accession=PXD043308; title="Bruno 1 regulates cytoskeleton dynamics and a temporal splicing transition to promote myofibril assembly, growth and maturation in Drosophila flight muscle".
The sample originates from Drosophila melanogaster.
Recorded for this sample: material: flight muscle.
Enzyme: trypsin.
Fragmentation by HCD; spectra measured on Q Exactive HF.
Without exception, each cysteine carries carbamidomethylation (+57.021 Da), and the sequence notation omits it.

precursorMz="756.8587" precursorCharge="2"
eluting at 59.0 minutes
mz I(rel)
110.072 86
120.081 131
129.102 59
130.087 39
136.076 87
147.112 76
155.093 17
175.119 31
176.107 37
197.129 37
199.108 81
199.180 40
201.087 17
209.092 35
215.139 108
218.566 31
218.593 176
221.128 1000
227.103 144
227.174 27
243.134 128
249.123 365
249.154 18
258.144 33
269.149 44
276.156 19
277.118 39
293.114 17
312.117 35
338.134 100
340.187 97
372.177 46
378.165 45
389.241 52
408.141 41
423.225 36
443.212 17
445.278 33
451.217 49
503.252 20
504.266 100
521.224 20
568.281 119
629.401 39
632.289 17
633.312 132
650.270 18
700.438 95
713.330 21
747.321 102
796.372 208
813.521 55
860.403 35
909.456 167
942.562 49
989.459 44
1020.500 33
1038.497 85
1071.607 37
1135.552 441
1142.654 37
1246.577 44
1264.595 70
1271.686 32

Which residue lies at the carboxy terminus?
K (lysine).

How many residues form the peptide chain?
12 amino acid residues.

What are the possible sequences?
TFEPELYEDLEK
Match probability: 99%

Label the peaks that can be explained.
* 120.081 = immonium F
* 129.102 = y1-H2O+
* 130.087 = y1-NH3+
* 136.076 = immonium Y
* 147.112 = y1+
* 199.108 = internal EP-CO
* 209.092 = internal EP-H2O
* 215.139 = internal EL-CO
* 221.128 = a2+
* 227.103 = internal EP
* 243.134 = internal EL
* 249.123 = b2+
* 258.144 = y2-H2O+
* 276.156 = y2+
* 277.118 = internal FE
* 293.114 = internal YE
* 340.187 = internal PEL
* 378.165 = b3+
* 389.241 = y3+
* 408.141 = internal YED
* 503.252 = internal PELY
* 504.266 = y4+
* 521.224 = internal LYED
* 568.281 = y9++
* 632.289 = internal PELYE
* 633.312 = y5+
* 747.321 = internal PELYED
* 796.372 = y6+
* 909.456 = y7+
* 1038.497 = y8+
* 1135.552 = y9+
* 1246.577 = y10-H2O+
* 1264.595 = y10+

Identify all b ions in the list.
b2 and b3.

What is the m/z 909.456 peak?
Peak at m/z 909.456, assigned y7+: the last 7 residues (LYEDLEK), charge 1+.